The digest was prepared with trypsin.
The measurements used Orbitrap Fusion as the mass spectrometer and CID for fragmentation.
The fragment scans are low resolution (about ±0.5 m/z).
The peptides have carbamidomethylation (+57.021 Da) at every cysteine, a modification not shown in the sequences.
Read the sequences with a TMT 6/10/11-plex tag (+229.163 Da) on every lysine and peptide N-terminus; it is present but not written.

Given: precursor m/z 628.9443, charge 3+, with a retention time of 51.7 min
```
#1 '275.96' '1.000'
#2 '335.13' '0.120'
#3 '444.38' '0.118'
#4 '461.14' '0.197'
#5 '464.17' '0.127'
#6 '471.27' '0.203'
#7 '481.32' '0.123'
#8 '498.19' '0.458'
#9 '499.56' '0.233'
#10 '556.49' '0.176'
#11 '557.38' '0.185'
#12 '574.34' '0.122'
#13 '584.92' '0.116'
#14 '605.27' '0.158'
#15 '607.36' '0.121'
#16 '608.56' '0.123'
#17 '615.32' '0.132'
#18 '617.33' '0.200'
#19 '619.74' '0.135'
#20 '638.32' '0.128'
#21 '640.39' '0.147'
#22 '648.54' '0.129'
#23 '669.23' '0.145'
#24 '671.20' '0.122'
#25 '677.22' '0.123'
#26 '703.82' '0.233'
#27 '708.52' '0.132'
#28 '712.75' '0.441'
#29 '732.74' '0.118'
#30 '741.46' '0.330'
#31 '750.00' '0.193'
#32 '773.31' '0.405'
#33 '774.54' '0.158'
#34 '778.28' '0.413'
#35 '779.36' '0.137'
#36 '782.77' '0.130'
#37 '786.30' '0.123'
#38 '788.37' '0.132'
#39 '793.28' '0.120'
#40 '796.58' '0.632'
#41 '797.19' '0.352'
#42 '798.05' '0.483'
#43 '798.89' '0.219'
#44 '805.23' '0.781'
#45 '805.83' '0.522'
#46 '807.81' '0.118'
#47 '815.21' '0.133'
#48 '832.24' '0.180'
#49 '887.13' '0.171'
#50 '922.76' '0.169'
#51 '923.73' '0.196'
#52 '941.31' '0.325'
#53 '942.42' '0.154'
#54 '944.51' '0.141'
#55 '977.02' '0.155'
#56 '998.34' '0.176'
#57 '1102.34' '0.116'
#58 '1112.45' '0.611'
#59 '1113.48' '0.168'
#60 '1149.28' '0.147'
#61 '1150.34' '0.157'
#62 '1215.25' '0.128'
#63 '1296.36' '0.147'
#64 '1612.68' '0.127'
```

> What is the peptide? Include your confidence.
CAPGYYGNPSQGQPC
How sure: 99%

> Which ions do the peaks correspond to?
y2 = 275.96, b13^2 = 805.23, b13-18^2 = 796.58, b8 = 1112.45, b11^2 = 712.75, b5 = 778.28, y7 = 773.31, b12^2 = 741.46, b6 = 941.31, b7^2 = 499.56, b11-18^2 or y13-18^2 = 703.82, b6^2 = 471.27, y4 or b2 = 461.14, b7 = 998.34, b8 iso1 = 1113.48, b9^2 = 605.27, b6 iso1 = 942.42, b10 = 1296.36, b5 iso1 = 779.36, b4 = 615.32

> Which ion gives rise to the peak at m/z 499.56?
That peak, m/z 499.56, is b7^2: the first 7 residues (CAPGYYG), charge 2+.

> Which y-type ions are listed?
y2 and y7.